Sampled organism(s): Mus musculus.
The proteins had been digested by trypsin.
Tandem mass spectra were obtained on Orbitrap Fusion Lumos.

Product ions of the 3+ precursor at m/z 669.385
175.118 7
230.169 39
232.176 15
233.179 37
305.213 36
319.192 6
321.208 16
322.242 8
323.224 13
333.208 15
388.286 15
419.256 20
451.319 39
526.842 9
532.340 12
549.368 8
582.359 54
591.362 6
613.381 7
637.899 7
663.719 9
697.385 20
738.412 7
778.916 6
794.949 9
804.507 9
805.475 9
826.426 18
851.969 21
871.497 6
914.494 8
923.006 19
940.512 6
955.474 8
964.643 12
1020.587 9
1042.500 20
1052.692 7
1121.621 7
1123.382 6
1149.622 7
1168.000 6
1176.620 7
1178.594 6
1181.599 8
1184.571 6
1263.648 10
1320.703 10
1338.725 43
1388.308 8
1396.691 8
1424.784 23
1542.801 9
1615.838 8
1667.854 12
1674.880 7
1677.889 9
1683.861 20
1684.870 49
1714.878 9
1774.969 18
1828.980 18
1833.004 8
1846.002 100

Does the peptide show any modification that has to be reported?
Yes (a TMTpro tag on the N-terminus, a TMTpro tag on K3 and a TMTpro tag on K9).

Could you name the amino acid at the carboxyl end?
Lysine (K)

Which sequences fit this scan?
[TMTpro]-NLK[TMTpro]SEEDMK[TMTpro], probability 0.99

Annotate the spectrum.
- 451.319: y1
- 582.359: y2
- 697.385: y3
- 826.426: y4
- 955.474: y5
- 1042.500: y6
- 419.256: b1
- 532.340: b2
- 964.643: b3
- 1424.784: b7
- 305.213: intact tag

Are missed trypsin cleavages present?
Missed cleavage count: 1; located after K3.

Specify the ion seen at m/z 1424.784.
The ion b7 accounts for m/z 1424.784: the first 7 residues (NLKSEED), charge 1+.

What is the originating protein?
Myoglobin (Mb, P04247), residues 49 to 57.